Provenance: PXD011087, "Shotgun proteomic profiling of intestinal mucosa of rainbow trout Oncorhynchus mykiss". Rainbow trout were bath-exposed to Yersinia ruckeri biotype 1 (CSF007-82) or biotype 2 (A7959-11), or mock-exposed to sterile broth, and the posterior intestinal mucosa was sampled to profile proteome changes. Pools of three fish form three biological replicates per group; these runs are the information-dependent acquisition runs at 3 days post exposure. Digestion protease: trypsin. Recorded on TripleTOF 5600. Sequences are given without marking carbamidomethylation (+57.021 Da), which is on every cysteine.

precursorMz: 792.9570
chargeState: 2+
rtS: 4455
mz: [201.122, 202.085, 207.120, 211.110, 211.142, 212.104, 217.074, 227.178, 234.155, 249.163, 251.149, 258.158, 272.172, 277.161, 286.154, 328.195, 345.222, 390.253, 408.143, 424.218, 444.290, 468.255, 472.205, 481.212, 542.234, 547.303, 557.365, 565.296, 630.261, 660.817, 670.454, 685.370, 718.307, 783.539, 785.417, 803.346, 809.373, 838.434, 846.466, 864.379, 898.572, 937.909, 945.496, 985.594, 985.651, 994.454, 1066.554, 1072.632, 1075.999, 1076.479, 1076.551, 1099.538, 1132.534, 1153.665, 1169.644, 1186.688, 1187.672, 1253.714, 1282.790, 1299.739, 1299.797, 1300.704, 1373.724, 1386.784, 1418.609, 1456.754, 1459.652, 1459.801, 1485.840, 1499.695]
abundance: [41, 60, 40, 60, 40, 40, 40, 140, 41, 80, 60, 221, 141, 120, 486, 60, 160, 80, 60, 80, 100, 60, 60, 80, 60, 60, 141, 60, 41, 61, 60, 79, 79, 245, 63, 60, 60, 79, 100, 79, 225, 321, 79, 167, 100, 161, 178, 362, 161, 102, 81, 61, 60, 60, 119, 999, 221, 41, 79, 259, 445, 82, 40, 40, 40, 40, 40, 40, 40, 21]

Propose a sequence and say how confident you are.
  VWINSSDIILVGLR, near certain

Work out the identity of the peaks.
1186.688	y11+
286.154	b2+
1072.632	y10+
1299.739	y12+
783.539	y7+
898.572	y8+
258.158	a2+
985.594	y9+
345.222	y3+
557.365	y5+
1169.644	y11-NH3+
444.290	y4+
328.195	y3-NH3+
670.454	y6+
1485.840	y13+